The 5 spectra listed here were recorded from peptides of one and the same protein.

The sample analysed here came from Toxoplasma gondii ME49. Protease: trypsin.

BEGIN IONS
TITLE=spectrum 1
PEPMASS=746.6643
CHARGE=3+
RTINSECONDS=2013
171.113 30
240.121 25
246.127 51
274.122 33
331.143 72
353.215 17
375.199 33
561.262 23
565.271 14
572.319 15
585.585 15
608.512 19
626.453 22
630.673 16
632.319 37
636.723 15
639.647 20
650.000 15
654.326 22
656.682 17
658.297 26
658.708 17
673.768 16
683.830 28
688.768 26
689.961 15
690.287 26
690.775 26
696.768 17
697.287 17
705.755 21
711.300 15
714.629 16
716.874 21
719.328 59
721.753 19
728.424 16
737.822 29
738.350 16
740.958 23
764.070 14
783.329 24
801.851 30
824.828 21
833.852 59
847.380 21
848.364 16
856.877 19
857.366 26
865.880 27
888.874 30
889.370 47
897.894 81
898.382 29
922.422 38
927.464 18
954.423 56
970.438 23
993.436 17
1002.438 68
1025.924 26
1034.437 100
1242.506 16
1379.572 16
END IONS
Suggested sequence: AVC[Carbamidomethyl]LQTWHM[Oxidation]M[Oxidation]TQSAADAER
Reliability: 99%
Fragment matches:
b2+: 171.113
internal C[Carbamidomethyl]L-CO: 246.127
internal C[Carbamidomethyl]L: 274.122
b3+: 331.143
y3+: 375.199
y5+: 561.262
y17+++: 689.961
y12++: 690.287
y7+: 719.328
y13++: 783.329
y14-CH4SO++: 801.851
y14++: 833.852
b15-H2O++: 865.880
y15-H2O++: 888.874
y15-NH3++: 889.370
y16-CH4SO++: 922.422
y16++: 954.423
y17-CH4SO++: 1002.438
y17-NH3++: 1025.924
y17++: 1034.437
y11+: 1242.506
y12+: 1379.572

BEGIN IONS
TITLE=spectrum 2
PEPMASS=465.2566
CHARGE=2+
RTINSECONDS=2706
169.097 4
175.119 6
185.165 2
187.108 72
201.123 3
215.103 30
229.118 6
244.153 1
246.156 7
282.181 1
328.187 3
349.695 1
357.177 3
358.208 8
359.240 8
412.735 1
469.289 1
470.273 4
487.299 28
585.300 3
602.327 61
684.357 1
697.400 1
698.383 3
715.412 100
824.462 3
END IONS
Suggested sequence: DVLDQLAR
Reliability: 99%
Fragment matches:
y1+: 175.119
a2+: 187.108
internal LD-CO: 201.123
b2+: 215.103
internal LD: 229.118
y4++: 244.153
y2+: 246.156
b3+: 328.187
y6-NH3++: 349.695
internal LDQ: 357.177
y6++: 358.208
y3+: 359.240
y4-H2O+: 469.289
y4-NH3+: 470.273
y4+: 487.299
y5-NH3+: 585.300
y5+: 602.327
b6+: 684.357
y6-H2O+: 697.400
y6-NH3+: 698.383
y6+: 715.412

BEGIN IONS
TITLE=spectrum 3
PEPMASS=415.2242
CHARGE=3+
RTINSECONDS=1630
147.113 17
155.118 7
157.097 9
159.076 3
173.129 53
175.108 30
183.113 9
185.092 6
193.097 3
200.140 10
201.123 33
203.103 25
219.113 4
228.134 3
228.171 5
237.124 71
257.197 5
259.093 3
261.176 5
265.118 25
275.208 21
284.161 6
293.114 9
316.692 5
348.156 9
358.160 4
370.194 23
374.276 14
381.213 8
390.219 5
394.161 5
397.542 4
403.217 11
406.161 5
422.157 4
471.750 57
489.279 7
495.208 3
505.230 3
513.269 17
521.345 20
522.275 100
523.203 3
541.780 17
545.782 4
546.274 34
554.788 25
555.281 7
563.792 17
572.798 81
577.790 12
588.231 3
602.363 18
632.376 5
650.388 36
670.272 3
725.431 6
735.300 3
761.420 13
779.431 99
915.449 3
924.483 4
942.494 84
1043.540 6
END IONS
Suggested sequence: VTTYEEFVKK
Reliability: 99%
Fragment matches:
y1+: 147.113
a2+: 173.129
internal TT-CO: 175.108
b2-H2O+: 183.113
internal TT-H2O: 185.092
b2+: 201.123
internal TT: 203.103
internal VK: 228.171
internal TY-CO: 237.124
y2-H2O+: 257.197
internal EE: 259.093
y4++: 261.176
internal TY: 265.118
y2+: 275.208
b3-H2O+: 284.161
internal YE: 293.114
y5-H2O++: 316.692
y3+: 374.276
y6-H2O++: 381.213
y6++: 390.219
internal TYE: 394.161
internal EEF: 406.161
internal YEE: 422.157
y7++: 471.750
internal TTYE: 495.208
internal EEFV: 505.230
y8-H2O++: 513.269
y4+: 521.345
y8++: 522.275
internal TYEE: 523.203
y9-H2O++: 563.792
y9++: 572.798
y5-H2O+: 632.376
y5+: 650.388
y6-H2O+: 761.420
y6+: 779.431
y7-H2O+: 924.483
y7+: 942.494
y8+: 1043.540

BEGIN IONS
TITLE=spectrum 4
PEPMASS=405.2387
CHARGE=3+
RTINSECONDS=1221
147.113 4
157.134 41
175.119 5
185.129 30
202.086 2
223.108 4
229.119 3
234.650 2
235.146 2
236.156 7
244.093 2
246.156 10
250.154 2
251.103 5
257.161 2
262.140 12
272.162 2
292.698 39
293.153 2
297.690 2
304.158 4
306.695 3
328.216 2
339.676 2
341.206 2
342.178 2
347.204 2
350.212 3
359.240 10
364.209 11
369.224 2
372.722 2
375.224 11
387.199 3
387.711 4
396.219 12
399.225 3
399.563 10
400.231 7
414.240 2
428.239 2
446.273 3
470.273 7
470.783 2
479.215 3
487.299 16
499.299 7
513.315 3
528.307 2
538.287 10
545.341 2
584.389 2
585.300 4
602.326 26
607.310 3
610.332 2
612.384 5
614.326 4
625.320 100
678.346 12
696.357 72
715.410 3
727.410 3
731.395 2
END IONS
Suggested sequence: RKDVLDQLAR
Reliability: 99%
Fragment matches:
y1+: 175.119
y2+: 246.156
b4++: 250.154
y7+++: 272.162
y5-NH3++: 293.153
b5-H2O++: 297.690
b5++: 306.695
y3+: 359.240
b6++: 364.209
y7-NH3++: 399.225
precursor-NH3+++: 399.563
b3+: 400.231
b7++: 428.239
y4-NH3+: 470.273
y4+: 487.299
b4+: 499.299
a5+: 584.389
y5-NH3+: 585.300
y5+: 602.326
b5+: 612.384
y6+: 715.410
b6+: 727.410

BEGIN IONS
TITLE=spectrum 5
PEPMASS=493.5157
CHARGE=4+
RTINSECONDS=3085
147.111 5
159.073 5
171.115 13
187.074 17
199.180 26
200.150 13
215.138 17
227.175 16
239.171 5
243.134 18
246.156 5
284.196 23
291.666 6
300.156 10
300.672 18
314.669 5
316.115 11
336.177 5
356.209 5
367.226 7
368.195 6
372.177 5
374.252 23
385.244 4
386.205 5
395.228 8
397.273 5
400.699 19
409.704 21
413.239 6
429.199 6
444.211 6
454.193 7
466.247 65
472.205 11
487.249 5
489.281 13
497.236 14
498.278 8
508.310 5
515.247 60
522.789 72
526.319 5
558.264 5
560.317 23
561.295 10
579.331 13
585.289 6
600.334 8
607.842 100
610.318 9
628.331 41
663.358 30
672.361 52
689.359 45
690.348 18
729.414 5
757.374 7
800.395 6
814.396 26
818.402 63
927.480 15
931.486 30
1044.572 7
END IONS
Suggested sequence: AKGEELEGLLLEEADARK
Reliability: 99%
Fragment matches:
y1+: 147.111
internal GL: 171.115
internal GE: 187.074
internal LL-CO: 199.180
internal EL-CO: 215.138
internal LL: 227.175
internal EL: 243.134
internal GLL: 284.196
internal LEG: 300.156
b6++: 314.669
internal GEE: 316.115
y6-H2O++: 336.177
b4-H2O+: 368.195
internal EEL: 372.177
y3+: 374.252
b4+: 386.205
y7-H2O++: 400.699
y7++: 409.704
internal LEGL: 413.239
internal GEEL: 429.199
internal KGEE: 444.211
y8++: 466.247
a5+: 487.249
y4+: 489.281
b5-H2O+: 497.236
b5+: 515.247
y9++: 522.789
y5+: 560.317
y10++: 579.331
a6+: 600.334
y11++: 607.842
b6-H2O+: 610.318
b6+: 628.331
y12-H2O++: 663.358
y12++: 672.361
y6+: 689.359
b7+: 757.374
y7-H2O+: 800.395
b8+: 814.396
y7+: 818.402
b9+: 927.480
y8+: 931.486
y9+: 1044.572

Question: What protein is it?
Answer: Splicing factor Cactin (TGME49_244380, S8GPP8).

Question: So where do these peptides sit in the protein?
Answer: RKDVLDQLAR (264-273), DVLDQLAR (266-273), AVCLQTWHMMTQSAADAER (357-375), AKGEELEGLLLEEADARK (394-411), VTTYEEFVKK (530-539).

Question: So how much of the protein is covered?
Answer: 57 of 688 residues, which is 8%.